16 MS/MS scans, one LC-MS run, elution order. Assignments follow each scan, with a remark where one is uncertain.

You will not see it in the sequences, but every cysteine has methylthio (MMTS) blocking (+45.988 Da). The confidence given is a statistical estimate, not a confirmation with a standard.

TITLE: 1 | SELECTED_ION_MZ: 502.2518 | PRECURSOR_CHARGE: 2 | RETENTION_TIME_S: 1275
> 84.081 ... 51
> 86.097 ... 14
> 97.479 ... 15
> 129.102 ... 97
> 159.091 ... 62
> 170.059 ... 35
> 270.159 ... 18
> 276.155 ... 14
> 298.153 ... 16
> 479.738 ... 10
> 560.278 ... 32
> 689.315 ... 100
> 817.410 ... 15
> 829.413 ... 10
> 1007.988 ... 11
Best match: WKEEQQR
Confidence: near certain
Error: +0.8 ppm
Cleavages seen: 3 of 6
Order not fixed by the main ion series: E4-R7
Assignments: 84.08 Imm-K-NH3; 159.09 Imm-W; 298.15 b2-NH3; 560.28 y4; 689.32 y5; 817.41 y6

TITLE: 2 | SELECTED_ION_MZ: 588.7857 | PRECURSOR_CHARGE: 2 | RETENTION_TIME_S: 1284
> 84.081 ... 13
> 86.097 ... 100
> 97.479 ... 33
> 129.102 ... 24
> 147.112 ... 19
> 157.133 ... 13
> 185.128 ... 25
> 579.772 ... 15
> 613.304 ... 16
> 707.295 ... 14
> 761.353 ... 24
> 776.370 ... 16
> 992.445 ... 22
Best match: IASEYHNNTK
Confidence: very likely
Error: -0.2 ppm
Cleavages seen: 4 of 9
Order not fixed by the main ion series: I1-A2, S3-E4, H6-T9
Assignments: 84.08 Imm-K-NH3; 86.10 Imm-L/I; 129.10 y1-H2O; 147.11 y1; 157.13 a2; 185.13 b2; 579.77 precursor-H2O++; 613.30 y5; 776.37 y6; 992.45 y8

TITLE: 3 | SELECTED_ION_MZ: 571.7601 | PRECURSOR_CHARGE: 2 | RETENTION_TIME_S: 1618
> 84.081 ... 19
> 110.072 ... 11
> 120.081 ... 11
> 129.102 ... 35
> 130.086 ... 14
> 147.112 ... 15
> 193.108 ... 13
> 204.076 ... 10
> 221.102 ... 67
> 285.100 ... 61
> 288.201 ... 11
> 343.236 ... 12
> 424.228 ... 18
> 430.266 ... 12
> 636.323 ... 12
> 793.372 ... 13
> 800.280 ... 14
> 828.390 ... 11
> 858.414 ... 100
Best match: M(+15.99)HPDTDSPVK
Confidence: very likely
Error: -1.5 ppm
Cleavages seen: 4 of 9
Order not fixed by the main ion series: M1-H2, P3-D6, P8-V9
Assignments: 84.08 Imm-K-NH3; 110.07 Imm-H; 129.10 y1-H2O; 130.09 y1-NH3; 147.11 y1; 221.10 b2-CH4SO; 285.10 b2; 343.24 y3; 430.27 y4; 800.28 b7; 858.41 y8

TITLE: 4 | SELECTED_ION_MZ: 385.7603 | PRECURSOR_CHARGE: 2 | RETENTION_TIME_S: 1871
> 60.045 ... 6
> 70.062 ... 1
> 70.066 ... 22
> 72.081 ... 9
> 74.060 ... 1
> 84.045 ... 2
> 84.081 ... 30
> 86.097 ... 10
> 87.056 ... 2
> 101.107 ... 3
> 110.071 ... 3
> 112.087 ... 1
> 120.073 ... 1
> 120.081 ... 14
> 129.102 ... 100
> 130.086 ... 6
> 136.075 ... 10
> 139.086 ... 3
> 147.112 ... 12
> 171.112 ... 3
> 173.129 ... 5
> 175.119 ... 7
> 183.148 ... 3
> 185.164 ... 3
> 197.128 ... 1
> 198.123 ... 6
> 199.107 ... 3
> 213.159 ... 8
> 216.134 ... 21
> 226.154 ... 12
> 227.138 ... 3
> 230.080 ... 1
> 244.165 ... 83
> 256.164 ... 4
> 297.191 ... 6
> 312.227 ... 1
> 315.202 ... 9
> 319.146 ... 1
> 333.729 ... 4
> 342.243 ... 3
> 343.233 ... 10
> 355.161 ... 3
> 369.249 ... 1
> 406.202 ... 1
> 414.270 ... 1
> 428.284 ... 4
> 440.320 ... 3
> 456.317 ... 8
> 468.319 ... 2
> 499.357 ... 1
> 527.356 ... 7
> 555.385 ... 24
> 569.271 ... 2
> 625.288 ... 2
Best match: SKVIVPK
Confidence: near certain
Error: -0.2 ppm
Cleavages seen: 6 of 6
Order not fixed by the main ion series: none
Assignments: 60.05 a1; 70.07 Imm-P; 72.08 Imm-V; 84.08 Imm-K-NH3; 86.10 Imm-L/I; 101.11 Imm-K; 129.10 y1-H2O; 130.09 y1-NH3; 147.11 y1; 185.16 int(VI-CO); 197.13 int(VP); 198.12 b2-H2O; 199.11 b2-NH3; 213.16 int(VI); 216.13 b2; 226.15 y2-H2O; 227.14 y2-NH3; 244.17 y2; 297.19 b3-H2O; 312.23 int(VIV); 315.20 b3; 333.73 y6-NH3++; 342.24 y6++; 343.23 y3; 428.28 b4; 440.32 int(KVIV); 456.32 y4; 499.36 a5; 527.36 b5; 555.39 y5

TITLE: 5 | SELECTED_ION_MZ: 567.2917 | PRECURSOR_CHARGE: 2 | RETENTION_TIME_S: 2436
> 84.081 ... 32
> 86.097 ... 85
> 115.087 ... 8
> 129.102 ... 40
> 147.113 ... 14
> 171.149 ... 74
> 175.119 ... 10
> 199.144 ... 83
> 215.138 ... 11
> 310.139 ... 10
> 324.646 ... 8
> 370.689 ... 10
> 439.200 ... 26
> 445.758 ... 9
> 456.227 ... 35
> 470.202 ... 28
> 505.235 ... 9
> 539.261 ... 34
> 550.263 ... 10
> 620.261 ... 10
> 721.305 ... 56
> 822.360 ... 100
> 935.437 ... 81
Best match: VVITTDESNR
Confidence: near certain
Error: -3.1 ppm
Cleavages seen: 6 of 9
Order not fixed by the main ion series: E7-N9
Assignments: 86.10 Imm-L/I; 171.15 a2; 175.12 y1; 199.14 b2; 215.14 int(IT); 505.24 y4; 620.26 y5; 721.31 y6; 822.36 y7; 935.44 y8

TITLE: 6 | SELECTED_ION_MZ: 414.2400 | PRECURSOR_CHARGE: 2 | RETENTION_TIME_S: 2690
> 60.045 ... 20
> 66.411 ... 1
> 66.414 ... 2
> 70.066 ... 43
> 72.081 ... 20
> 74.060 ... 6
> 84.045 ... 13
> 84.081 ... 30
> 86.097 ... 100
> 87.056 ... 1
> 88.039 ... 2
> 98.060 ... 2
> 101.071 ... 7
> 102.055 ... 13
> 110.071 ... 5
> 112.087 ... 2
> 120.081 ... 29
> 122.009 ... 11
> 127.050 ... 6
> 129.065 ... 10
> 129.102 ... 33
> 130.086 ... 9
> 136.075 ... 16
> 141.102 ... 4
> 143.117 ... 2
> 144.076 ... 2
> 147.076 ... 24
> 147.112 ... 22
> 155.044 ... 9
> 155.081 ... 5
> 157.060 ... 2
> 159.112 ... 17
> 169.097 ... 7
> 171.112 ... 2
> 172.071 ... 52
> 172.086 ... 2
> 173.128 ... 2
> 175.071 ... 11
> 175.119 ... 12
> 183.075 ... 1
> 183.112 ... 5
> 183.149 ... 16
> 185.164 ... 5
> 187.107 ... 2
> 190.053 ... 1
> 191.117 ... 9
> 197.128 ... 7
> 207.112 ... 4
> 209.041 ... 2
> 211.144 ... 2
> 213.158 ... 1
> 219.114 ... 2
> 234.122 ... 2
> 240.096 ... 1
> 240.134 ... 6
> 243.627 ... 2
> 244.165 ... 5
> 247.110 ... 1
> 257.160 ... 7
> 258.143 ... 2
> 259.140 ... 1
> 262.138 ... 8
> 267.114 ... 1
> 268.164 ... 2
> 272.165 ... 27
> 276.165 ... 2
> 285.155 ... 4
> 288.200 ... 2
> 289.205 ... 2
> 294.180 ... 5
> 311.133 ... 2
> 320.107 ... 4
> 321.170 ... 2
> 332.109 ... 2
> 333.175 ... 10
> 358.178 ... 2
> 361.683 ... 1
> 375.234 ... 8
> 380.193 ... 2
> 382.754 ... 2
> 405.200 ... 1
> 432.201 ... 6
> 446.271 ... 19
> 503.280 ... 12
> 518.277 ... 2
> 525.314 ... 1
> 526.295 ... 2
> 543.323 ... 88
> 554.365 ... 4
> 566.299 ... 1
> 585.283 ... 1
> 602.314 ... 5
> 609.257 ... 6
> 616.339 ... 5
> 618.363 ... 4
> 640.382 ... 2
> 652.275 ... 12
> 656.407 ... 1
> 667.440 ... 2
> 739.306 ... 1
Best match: GNIPAVTR
Confidence: near certain
Error: -0.8 ppm
Cleavages seen: 6 of 7
Order not fixed by the main ion series: G1-N2
Assignments: 70.07 Imm-P; 72.08 Imm-V; 74.06 Imm-T; 86.10 Imm-L/I; 87.06 Imm-N; 112.09 Imm-R-NH3; 141.10 int(PA-CO); 143.12 int(AV-CO); 144.08 a2; 155.04 b2-NH3; 169.10 int(PA); 171.11 int(AV); 172.07 b2; 175.12 y1; 183.15 int(IP-CO); 211.14 int(IP); 257.16 a3; 259.14 y2-NH3; 268.16 int(PAV); 272.17 y5++; 276.17 y2; 285.16 b3; 375.23 y3; 446.27 y4; 525.31 y5-H2O; 526.30 y5-NH3; 543.32 y5; 656.41 y6
Probable second peptide in the scan: SSCGLADK (2+, m/z 413.68): 147.11 y1; 175.07 b2; 262.14 y2; 333.18 y3; 503.28 y5; 652.28 y6; 739.31 y7

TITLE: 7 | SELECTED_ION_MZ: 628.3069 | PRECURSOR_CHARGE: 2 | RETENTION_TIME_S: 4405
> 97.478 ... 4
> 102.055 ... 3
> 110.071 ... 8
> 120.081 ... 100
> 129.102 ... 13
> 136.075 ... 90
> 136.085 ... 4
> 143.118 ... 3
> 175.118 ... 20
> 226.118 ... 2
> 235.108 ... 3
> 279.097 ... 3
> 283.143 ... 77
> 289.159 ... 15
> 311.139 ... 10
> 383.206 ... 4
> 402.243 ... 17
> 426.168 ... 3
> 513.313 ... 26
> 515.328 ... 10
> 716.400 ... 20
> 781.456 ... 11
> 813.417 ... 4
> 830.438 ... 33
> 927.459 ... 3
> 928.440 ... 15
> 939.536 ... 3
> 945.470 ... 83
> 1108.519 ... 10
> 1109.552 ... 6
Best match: FYDNSNLINR
Confidence: near certain
Error: -0.0 ppm
Cleavages seen: 8 of 9
Order not fixed by the main ion series: S5-N6
Assignments: 120.08 Imm-F; 136.08 Imm-Y; 175.12 y1; 279.10 int(YD); 283.14 a2; 289.16 y2; 311.14 b2; 402.24 y3; 426.17 b3; 515.33 y4; 716.40 y6; 813.42 y7-NH3; 830.44 y7; 927.46 y8-H2O; 928.44 y8-NH3; 945.47 y8; 1108.52 y9

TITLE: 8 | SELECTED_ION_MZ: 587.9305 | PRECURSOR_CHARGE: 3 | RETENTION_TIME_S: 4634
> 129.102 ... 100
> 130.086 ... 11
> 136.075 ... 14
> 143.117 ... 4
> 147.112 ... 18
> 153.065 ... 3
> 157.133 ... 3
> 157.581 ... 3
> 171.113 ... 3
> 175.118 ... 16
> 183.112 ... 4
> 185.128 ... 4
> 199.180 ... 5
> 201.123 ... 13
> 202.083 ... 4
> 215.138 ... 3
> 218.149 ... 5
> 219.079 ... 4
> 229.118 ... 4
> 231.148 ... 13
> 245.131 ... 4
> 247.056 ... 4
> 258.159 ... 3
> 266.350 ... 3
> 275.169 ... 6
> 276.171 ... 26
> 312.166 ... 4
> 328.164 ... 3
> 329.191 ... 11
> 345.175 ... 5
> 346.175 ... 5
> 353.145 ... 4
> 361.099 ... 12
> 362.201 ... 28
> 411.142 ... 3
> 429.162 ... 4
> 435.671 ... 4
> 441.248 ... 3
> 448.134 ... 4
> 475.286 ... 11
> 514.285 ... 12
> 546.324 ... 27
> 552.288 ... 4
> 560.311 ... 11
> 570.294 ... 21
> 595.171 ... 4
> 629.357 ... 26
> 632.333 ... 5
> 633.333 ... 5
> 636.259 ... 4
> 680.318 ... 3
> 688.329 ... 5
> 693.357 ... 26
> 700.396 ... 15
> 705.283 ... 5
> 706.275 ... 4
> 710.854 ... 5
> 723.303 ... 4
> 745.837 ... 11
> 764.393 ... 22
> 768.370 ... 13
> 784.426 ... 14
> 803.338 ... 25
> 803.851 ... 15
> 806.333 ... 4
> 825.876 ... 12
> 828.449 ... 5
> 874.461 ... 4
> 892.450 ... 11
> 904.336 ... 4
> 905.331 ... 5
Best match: KFPCNSM(+15.99)QAM(+15.99)ALSGAK
Confidence: near certain
Error: -1.2 ppm
Cleavages seen: 12 of 15
Order not fixed by the main ion series: K1-F2, P3-N5
Assignments: 129.10 y1-H2O; 130.09 y1-NH3; 147.11 y1; 201.12 y2-NH3; 218.15 y2; 258.16 b2-H2O; 275.17 y3; 276.17 b2; 345.18 y4-NH3; 353.15 b6-H2O++; 361.10 int(PCN); 362.20 y4; 435.67 b7++; 448.13 int(PCNS); 475.29 y5; 546.32 y6; 629.36 y7-CH4SO; 636.26 b5; 693.36 y7; 700.40 y8-CH4SO; 705.28 b6-H2O; 706.28 b6-NH3; 723.30 b6; 764.39 y8; 806.33 b7-CH4SO; 828.45 y9-CH4SO; 892.45 y9

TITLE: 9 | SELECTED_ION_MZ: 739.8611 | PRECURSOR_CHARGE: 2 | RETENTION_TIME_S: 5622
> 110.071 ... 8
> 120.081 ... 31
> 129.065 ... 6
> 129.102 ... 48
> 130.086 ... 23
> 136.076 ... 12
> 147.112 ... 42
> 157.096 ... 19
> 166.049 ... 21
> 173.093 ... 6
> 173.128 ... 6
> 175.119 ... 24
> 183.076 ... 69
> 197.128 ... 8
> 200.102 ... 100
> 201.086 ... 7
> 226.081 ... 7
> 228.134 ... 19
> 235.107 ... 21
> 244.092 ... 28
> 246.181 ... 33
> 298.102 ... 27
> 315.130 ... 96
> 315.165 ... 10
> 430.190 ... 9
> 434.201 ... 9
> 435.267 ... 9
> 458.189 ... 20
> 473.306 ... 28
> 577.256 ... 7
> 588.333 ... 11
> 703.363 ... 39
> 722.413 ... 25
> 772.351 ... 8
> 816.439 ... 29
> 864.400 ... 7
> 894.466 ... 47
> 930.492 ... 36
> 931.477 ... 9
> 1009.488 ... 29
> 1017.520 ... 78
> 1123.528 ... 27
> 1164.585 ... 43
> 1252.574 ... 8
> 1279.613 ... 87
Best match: AQDFSNLDDNIVK
Confidence: near certain
Error: +1.9 ppm
Cleavages seen: 10 of 12
Order not fixed by the main ion series: A1-Q2, N10-I11
Assignments: 120.08 Imm-F; 129.10 y1-H2O; 130.09 y1-NH3; 147.11 y1; 183.08 b2-NH3; 200.10 b2; 228.13 int(NL); 235.11 int(FS); 244.09 int(QD); 246.18 y2; 298.10 b3-NH3; 315.13 b3; 315.17 int(SNL); 430.19 int(SNLD); 458.19 int(NLDD); 473.31 y4; 588.33 y5; 703.36 y6; 816.44 y7; 930.49 y8; 1017.52 y9; 1164.59 y10; 1279.61 y11

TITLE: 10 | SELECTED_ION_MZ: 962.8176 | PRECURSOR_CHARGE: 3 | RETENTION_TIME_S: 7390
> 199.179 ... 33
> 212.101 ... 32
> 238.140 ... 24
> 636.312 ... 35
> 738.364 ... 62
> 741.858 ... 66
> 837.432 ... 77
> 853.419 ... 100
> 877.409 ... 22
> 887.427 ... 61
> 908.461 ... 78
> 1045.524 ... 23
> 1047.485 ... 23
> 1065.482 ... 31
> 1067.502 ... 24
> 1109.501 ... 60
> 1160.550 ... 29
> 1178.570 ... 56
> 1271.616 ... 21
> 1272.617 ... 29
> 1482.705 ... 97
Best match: IIPPYGIDAYTSIPNPEHAVANGPSHR
Confidence: toss-up
Assignments: 199.18 a2; 212.10 int(PN); 636.31 y12++; 738.36 y7; 741.86 y14++; 837.43 y8; 887.43 y25+++; 908.46 y9; 1045.52 y10; 1271.62 y12; 1272.62 y12 isotope; 1482.71 y14

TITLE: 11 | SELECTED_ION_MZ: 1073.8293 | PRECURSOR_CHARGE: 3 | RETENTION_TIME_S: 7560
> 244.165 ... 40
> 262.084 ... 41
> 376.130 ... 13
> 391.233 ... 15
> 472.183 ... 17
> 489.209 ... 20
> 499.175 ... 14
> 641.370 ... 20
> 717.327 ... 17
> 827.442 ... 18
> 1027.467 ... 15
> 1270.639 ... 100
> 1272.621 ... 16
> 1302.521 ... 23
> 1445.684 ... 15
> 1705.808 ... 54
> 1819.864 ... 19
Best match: NM(+15.99)GGLLDSPDGNDVLSSSSSPTSSAGELHFPK
Confidence: very likely
Error: -0.4 ppm
Cleavages seen: 11 of 31
Order not fixed by the main ion series: N1-M2, L6-D7, S8-D13, V14-L15, P21-A25, G26-E27, L28-H29, P31-K32
Assignments: 244.17 y2; 262.08 b2; 376.13 b4; 391.23 y3; 472.18 b5-NH3; 489.21 b5; 499.18 int(PDGND); 641.37 y5; 717.33 b7; 827.44 y7; 1270.64 y12; 1302.52 b13; 1705.81 y17

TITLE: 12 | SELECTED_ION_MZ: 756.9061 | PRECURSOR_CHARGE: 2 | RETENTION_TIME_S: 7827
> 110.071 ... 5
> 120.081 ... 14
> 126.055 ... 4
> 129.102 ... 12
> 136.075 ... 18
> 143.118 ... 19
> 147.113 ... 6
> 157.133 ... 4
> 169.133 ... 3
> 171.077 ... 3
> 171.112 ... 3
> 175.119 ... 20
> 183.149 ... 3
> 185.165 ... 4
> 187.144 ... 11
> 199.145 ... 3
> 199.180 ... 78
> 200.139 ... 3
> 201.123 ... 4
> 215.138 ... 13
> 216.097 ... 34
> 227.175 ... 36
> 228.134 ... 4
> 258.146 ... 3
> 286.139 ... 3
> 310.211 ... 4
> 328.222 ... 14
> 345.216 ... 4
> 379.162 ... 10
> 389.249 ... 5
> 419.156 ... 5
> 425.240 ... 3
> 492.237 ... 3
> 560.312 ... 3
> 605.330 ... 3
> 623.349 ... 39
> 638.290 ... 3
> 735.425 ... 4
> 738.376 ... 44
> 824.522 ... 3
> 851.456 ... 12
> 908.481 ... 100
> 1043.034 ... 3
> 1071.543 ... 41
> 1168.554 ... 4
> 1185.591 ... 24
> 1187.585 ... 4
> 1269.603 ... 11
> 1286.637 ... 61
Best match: IITNYGIDSFTLR
Confidence: near certain
Error: -0.5 ppm
Cleavages seen: 9 of 12
Order not fixed by the main ion series: S9-F10, T11-L12
Assignments: 120.08 Imm-F; 136.08 Imm-Y; 143.12 int(GI-CO); 171.11 int(GI); 175.12 y1; 187.14 int(IT-CO); 199.18 a2; 215.14 int(IT); 216.10 int(TN); 227.18 b2; 286.14 int(GID); 310.21 b3-H2O; 328.22 b3; 379.16 int(TNY); 389.25 y3; 425.24 b4-NH3; 605.33 b5; 623.35 y5; 738.38 y6; 851.46 y7; 908.48 y8; 1071.54 y9; 1168.55 y10-NH3; 1185.59 y10; 1269.60 y11-NH3; 1286.64 y11

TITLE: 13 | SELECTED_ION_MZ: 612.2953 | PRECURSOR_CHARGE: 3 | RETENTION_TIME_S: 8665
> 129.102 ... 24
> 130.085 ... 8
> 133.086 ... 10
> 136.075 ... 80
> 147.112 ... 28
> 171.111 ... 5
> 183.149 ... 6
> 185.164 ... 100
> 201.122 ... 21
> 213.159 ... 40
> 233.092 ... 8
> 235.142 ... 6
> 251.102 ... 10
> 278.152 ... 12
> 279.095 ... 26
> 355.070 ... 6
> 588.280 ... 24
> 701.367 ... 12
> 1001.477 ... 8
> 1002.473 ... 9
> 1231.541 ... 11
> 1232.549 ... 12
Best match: IVYDLDDYHLFYMK
Confidence: near certain
Error: -0.4 ppm
Cleavages seen: 7 of 13
Order not fixed by the main ion series: I1-V2, Y3-L5, Y8-H9, F11-Y12
Assignments: 129.10 y1-H2O; 130.09 y1-NH3; 136.08 Imm-Y; 147.11 y1; 185.16 a2; 213.16 b2; 251.10 int(YD-CO); 278.15 y2; 279.10 int(YD); 588.28 y4; 701.37 y5; 1001.48 y7; 1002.47 y7 isotope; 1231.54 y9; 1232.55 y9 isotope

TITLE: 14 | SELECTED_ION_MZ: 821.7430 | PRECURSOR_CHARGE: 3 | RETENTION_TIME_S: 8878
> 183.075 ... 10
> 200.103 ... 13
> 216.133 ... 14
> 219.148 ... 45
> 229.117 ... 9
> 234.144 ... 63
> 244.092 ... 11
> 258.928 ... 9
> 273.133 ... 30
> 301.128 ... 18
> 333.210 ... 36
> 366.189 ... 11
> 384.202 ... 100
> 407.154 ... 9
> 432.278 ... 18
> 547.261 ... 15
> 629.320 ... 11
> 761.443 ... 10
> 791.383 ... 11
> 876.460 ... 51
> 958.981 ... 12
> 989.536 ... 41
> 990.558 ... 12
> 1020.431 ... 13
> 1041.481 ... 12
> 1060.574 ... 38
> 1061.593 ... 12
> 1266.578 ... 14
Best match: FVHYLNETFDHAIDSIEVVSK
Confidence: near certain
Error: -1.9 ppm
Cleavages seen: 10 of 20
Order not fixed by the main ion series: F1-H3, L5-D10, S15-E17, S20-K21
Assignments: 216.13 y2-H2O; 219.15 a2; 229.12 int(ID); 234.14 y2; 244.09 int(NE); 273.13 int(HY-CO); 301.13 int(HY); 333.21 y3; 366.19 b3-H2O; 384.20 b3; 432.28 y4; 547.26 b4; 761.44 y7; 876.46 y8; 958.98 y17++; 989.54 y9; 1060.57 y10; 1266.58 b10

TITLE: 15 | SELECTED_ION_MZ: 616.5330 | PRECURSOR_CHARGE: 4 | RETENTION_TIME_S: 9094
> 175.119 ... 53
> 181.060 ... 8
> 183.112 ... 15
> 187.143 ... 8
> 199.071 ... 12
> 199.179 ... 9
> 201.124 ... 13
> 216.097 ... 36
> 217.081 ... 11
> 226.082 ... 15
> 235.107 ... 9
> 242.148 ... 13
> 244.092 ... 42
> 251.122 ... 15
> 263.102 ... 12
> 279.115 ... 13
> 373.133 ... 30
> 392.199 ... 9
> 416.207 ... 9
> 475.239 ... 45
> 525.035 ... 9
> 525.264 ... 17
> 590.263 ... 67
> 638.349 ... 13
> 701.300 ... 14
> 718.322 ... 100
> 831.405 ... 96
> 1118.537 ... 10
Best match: NEEVTFLHDEMSSILQDYHR
Confidence: very likely
Error: -5.8 ppm
Cleavages seen: 7 of 19
Order not fixed by the main ion series: N1-E2, V4-I14, Y18-H19
Assignments: 175.12 y1; 183.11 int(VT-H2O); 201.12 int(VT); 216.10 a2; 226.08 b2-H2O; 242.15 int(LQ); 244.09 b2; 373.13 b3; 416.21 y6++; 475.24 y3; 590.26 y4; 701.30 y5-NH3; 718.32 y5; 831.41 y6

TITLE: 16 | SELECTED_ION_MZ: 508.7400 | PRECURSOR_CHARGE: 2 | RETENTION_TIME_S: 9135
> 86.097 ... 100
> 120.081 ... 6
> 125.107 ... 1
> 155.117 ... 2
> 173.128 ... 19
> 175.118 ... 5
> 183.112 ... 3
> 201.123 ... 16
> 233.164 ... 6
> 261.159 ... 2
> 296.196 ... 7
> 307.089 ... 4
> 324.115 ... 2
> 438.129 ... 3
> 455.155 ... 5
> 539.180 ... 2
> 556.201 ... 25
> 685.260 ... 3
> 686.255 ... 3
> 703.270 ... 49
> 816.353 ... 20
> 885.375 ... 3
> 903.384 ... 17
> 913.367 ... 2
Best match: LSIFTMCR
Confidence: near certain
Error: +0.1 ppm
Cleavages seen: 7 of 7
Order not fixed by the main ion series: none
Assignments: 86.10 Imm-L/I; 120.08 Imm-F; 173.13 a2; 175.12 y1; 183.11 b2-H2O; 201.12 b2; 233.16 int(IF-CO); 261.16 int(IF); 296.20 b3-H2O; 307.09 y2-NH3; 324.12 y2; 438.13 y3-NH3; 455.16 y3; 539.18 y4-NH3; 556.20 y4; 685.26 y5-H2O; 703.27 y5; 816.35 y6; 885.38 y7-H2O; 903.38 y7

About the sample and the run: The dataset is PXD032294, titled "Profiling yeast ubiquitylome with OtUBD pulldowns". The analysed material came from Saccharomyces cerevisiae. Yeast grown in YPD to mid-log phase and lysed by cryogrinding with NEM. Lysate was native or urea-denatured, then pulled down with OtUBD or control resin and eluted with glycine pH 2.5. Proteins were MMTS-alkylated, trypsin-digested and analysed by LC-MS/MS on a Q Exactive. Sample conditions: material: whole cell lysate, affinity pulldown eluate; medium: YPD; time: mid-exponential phase. Proteins were subjected to digestion with trypsin. Instrument used: Q Exactive.